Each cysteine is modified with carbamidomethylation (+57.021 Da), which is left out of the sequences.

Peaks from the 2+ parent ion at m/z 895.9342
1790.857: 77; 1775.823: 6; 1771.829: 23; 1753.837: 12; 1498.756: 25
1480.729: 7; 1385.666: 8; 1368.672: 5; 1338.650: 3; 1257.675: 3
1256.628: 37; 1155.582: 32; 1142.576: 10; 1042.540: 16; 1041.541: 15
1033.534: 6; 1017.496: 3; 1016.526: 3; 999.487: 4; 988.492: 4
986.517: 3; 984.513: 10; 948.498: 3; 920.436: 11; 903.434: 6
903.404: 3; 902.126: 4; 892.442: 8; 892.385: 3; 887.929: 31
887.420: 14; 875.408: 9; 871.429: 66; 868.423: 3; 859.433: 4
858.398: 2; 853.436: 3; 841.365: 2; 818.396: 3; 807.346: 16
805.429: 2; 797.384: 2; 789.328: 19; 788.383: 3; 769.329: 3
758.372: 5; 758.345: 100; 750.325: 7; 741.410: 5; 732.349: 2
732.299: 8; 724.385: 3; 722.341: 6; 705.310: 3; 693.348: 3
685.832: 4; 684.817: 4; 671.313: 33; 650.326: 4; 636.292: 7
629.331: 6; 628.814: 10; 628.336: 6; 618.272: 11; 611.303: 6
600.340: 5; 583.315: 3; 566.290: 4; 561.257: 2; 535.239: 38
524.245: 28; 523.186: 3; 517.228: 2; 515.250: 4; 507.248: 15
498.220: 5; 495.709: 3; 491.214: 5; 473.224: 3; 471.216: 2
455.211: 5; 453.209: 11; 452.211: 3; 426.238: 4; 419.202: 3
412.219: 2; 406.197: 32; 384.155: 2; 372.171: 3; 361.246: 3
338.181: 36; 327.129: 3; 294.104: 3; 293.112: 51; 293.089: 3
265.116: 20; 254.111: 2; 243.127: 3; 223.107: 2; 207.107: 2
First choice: YELETNGLLSFADYR (confidence 0.99)
Explained intensity: 70%
Bonds covered: 12 of 14
Protein match: Acetyltransferase (CCNA_00937, A0A0H3C869)
Residues: 14-28
Species: Caulobacter vibrioides
Observed mass: 1789.854 Da
Order taken from the database: Y1-E2, Y14-R15
Fragment assignments: 265.116 a2; 293.112 b2; 338.181 y2; 406.197 b3; 453.209 y3; 473.224 internal ELET; 507.248 a4; 517.228 b4-H2O; 524.245 y4; 535.239 b4; 618.272 b5-H2O; 628.814 y11 2+; 636.292 b5; 671.313 y5; 684.817 y12-NH3 2+; 693.348 y12 2+; 750.325 b6; 758.345 y6; 807.346 b7; 871.429 y7; 887.420 precursor-NH3 2+; 892.442 a8; 903.404 b8-NH3; 920.436 b8; 984.513 y8; 1041.541 y9; 1042.540 y9 13C; 1155.582 y10; 1256.628 y11; 1338.650 b12; 1385.666 y12; 1480.729 y13-H2O; 1498.756 y13; 1790.857 precursor

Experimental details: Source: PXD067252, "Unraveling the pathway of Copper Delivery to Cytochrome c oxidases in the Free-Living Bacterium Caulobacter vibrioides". The sample derives from Caulobacter vibrioides NA1000. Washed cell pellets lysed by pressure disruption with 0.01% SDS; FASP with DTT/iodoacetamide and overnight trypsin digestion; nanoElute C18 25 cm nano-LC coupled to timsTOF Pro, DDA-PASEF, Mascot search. The sample: strain: NA1000; material: whole cells. Digestion protease: trypsin. These spectra were measured on timsTOF Pro.